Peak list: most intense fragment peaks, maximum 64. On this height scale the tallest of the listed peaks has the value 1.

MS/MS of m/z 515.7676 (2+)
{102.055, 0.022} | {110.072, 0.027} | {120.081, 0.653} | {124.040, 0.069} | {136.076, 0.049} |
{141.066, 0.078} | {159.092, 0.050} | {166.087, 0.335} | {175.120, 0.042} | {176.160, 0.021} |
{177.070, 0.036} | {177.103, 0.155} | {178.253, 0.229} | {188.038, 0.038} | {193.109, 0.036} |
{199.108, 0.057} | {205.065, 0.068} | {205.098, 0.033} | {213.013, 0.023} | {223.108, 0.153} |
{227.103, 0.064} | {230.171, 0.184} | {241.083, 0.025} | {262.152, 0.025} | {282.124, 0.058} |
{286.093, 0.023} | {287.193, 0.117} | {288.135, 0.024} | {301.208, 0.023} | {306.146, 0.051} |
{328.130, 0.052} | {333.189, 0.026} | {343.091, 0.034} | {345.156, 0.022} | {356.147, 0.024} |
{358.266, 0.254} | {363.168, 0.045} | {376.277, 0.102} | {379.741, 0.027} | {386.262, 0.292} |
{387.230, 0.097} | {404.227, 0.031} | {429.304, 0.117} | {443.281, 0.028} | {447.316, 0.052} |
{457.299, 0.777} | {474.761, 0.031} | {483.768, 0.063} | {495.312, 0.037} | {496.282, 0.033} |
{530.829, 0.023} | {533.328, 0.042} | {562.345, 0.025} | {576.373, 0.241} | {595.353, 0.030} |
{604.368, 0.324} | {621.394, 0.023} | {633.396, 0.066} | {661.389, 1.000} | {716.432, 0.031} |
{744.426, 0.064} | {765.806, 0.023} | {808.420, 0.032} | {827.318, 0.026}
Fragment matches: 120.081 imm(F) | 166.087 y1 | 177.070 internal GM[Oxidation]-CO | 205.065 internal GM[Oxidation] | 205.098 y2-H2O | 223.108 y2 | 230.171 whole tag | 287.193 b1 | 306.146 y3-CH4SO | 358.266 a2 | 363.168 y4-CH4SO | 386.262 b2 | 429.304 a3 | 457.299 b3 | 483.768 prec-CH4SO^2+ | 576.373 a4 | 604.368 b4 | 633.396 a5 | 661.389 b5 | 744.426 b6-CH4SO | 808.420 b6
Best candidate: [TMT6plex]-GVAFGM[Oxidation]GF, almost certain
Modified residues: a TMT 6/10/11-plex tag on the N-terminus and oxidation on M6; Molecular formula: C45[13C]4H72N9[15N]O12S; Monoisotopic mass: 1029.5156 Da; Cleavages seen: 7 of 7; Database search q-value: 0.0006; From protein: Chorismate synthase (aroC, B8FQ92); Protein's organism: Desulfitobacterium hafniense; Peptide ends: one end was not made by the enzyme

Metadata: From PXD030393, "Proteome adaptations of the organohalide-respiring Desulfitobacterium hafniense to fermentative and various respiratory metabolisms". The sample was sourced from Desulfitobacterium hafniense DCB-2. Cell pellets sonicated, SDS-solubilised, FASP digestion with Lys-C/trypsin, TMT10plex labelling, pooled, OFF-Gel fractionation into 12 fractions; nano RP C18 LC on Orbitrap Fusion Lumos, top-speed DDA with HCD. Conditions of this sample: strain: DCB-2; material: cells; extract: OFF-Gel peptide fraction; fraction: 03. The proteins underwent trypsin digestion. Spectra from Orbitrap Fusion Lumos, fragmentation method HCD.